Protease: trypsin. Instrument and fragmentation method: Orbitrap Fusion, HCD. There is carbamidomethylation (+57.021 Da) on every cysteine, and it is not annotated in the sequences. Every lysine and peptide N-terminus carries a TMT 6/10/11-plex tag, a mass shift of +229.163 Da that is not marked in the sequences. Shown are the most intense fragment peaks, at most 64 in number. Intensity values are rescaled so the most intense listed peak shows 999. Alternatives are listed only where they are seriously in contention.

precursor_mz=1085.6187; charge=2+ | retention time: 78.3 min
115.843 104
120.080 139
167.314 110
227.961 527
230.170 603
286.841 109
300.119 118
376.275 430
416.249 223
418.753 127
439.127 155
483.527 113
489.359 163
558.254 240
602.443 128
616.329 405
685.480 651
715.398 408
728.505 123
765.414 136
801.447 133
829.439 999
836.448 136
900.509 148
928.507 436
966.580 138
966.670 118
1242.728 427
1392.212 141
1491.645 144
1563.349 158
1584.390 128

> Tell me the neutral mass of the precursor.
2169.223 Da, obtained as 2 × (m/z − 1.00728).

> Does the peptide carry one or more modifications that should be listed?
None to report.

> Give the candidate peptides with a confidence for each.
WAEVNVPPYAEPVIK
Confidence in the match: 0.99
Not ruled out: -

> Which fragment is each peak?
  829.439 b5
  685.480 y4
  230.170 tag ion
  928.507 b6
  376.275 y1
  1242.728 y9
  715.398 b4
  616.329 b3
  558.254 int. PPYAE
  416.249 b1
  489.359 y2
  900.509 a6
  801.447 a5